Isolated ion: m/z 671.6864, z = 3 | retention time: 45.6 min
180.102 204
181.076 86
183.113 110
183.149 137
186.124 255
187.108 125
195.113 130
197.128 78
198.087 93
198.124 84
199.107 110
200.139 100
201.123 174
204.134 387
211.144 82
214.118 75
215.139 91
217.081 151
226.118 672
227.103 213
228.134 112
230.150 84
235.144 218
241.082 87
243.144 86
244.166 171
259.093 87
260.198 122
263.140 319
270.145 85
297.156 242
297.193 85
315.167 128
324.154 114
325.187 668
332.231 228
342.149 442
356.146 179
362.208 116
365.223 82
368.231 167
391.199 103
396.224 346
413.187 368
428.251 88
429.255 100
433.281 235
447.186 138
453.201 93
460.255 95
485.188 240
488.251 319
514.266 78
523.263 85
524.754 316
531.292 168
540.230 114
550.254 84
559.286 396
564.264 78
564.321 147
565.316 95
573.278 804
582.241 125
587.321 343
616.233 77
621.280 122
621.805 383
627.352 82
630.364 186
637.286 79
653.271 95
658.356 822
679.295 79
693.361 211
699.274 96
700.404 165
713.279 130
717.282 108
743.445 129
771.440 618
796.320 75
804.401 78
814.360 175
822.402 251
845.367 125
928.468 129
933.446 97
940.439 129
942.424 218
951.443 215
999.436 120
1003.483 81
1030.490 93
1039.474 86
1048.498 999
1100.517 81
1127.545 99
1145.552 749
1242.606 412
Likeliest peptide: APQVYVLPPPEEEMTKK(+57.02)
Posterior probability: 0.75
Observed mass: 2012.037 Da
Annotated peaks: 204.134 = y1, 332.231 = y2, 433.281 = y3, 564.321 = y4, 693.361 = y5, 822.402 = y6, 951.443 = y7, 1048.498 = y8, 524.754 = y8++, 1145.552 = y9, 573.278 = y9++, 1242.606 = y10, 621.805 = y10++, 297.156 = b3, 396.224 = b4, 559.286 = b5, 658.356 = b6, 771.440 = b7, 186.124 = y1-H2O, 187.108 = y1-NH3, 1030.490 = y8-H2O, 1127.545 = y9-H2O, 368.231 = a4, 531.292 = a5, 630.364 = a6, 743.445 = a7, 183.149 = int(LP-CO), 195.113 = int(PP), 198.124 = int(PQ-CO), 199.107 = int(PE-CO), 200.139 = int(QV-CO), 211.144 = int(LP), 226.118 = int(PQ), 227.103 = int(PE), 228.134 = int(QV), 230.150 = int(TK), 235.144 = int(VY-CO), 241.082 = int(EE-H2O), 259.093 = int(EE), 263.140 = int(VY), 324.154 = int(PPE), 325.187 = int(PQV), 356.146 = int(PEE), 362.208 = int(VYV), 391.199 = int(QVY), 453.201 = int(PPEE), 485.188 = int(PEEE), 488.251 = int(PQVY), 550.254 = int(PPPEE), 582.241 = int(PPEEE), 587.321 = int(PQVYV), 616.233 = int(PEEEM), 679.295 = int(PPPEEE), 700.404 = int(PQVYVL), 713.279 = int(PPEEEM)

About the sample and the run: Digestion: trypsin. Which instrument and fragmentation? Q Exactive and HCD.